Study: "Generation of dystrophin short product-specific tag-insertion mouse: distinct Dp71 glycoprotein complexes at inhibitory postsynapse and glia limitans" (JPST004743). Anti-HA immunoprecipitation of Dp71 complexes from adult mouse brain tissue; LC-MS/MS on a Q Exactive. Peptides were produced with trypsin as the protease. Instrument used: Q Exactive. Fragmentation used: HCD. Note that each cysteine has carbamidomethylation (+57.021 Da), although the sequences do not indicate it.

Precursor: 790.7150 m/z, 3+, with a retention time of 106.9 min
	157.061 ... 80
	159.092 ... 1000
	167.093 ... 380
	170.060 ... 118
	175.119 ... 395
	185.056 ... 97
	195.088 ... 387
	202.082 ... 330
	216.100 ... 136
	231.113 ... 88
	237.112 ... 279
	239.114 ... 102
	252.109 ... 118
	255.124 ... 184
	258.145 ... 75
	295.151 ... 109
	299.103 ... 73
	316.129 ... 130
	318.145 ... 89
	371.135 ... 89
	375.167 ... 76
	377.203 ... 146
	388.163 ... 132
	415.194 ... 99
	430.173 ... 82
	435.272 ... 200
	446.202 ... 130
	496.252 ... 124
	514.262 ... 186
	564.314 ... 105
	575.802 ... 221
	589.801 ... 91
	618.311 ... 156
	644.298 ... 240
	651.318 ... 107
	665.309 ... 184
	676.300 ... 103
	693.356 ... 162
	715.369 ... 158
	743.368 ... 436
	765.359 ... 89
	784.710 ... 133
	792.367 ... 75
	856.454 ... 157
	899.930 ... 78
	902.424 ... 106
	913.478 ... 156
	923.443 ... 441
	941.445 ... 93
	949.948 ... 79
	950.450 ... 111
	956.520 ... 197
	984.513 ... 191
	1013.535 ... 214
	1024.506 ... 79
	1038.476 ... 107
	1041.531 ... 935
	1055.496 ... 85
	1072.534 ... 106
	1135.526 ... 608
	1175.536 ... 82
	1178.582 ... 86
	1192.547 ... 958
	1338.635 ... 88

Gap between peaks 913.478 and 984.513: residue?
Subtraction gives 71.035, which matches the residue mass of alanine (A) (71.037).

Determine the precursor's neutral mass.
Applying (m/z − 1.00728) × 3 yields 2369.123 Da.

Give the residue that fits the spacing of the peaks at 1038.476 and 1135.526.
A difference of 97.050 is observed; it matches proline (P), residue mass 97.053.

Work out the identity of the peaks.
  167.09 internal-GH-CO
  175.12 y1+
  195.09 internal-GH
  252.11 internal-GHG
  415.19 b3+
  435.27 y3+
  564.31 y4+
  589.80 b12++
  618.31 b13++
  644.30 b6+
  665.31 y11++
  693.36 y5+
  715.37 a7+
  743.37 b7+
  784.71 prec-H2O+++
  856.45 b8+
  913.48 b9+
  923.44 y7+
  941.45 y18-NH3++
  956.52 a10+
  984.51 b10+
  1013.54 a11+
  1024.51 b11-NH3+
  1038.48 y8+
  1041.53 b11+
  1135.53 y9+
  1178.58 b12+
  1192.55 y10+

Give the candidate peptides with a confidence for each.
REEGTAVLGAGHGPDTEEEFLR [99%]

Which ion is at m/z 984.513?
The peak at m/z 984.513 belongs to b10+, i.e. the first 10 residues (REEGTAVLGA), charge 1+.